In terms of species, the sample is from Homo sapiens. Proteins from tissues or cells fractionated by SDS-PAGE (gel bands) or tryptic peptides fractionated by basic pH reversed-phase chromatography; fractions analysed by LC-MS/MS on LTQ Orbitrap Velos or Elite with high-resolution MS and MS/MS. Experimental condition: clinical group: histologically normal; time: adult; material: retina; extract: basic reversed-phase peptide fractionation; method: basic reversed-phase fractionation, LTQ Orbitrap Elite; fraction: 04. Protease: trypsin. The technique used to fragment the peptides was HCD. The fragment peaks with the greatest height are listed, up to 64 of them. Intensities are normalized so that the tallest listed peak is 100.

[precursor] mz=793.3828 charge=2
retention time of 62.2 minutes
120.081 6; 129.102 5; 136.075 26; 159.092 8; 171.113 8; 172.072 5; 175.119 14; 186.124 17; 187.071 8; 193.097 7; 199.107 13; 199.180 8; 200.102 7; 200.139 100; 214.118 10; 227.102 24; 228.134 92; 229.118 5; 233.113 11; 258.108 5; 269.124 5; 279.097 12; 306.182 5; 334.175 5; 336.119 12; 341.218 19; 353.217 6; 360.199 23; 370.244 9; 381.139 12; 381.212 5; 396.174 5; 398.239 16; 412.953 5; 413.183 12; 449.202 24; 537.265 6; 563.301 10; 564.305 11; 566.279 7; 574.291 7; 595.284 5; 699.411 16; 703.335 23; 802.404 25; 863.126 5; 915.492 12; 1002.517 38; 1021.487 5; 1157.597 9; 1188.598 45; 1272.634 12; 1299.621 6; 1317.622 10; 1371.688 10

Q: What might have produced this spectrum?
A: GNPEWSLVEVN[+0.9840]GQR 0.98

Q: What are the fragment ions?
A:
- imm. W, 159.092
- b2, 172.072
- y1, 175.119
- b3, 269.124
- y3, 360.199
- b4-NH3, 381.139
- PEW internal, 413.183
- y5, 574.291
- y6, 703.335
- y7, 802.404
- y8, 915.492
- y9, 1002.517
- y10, 1188.598
- y11-H2O, 1299.621

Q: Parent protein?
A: Rho guanine nucleotide exchange factor 37 (ARHGEF37, A1IGU5), residues 639 to 652.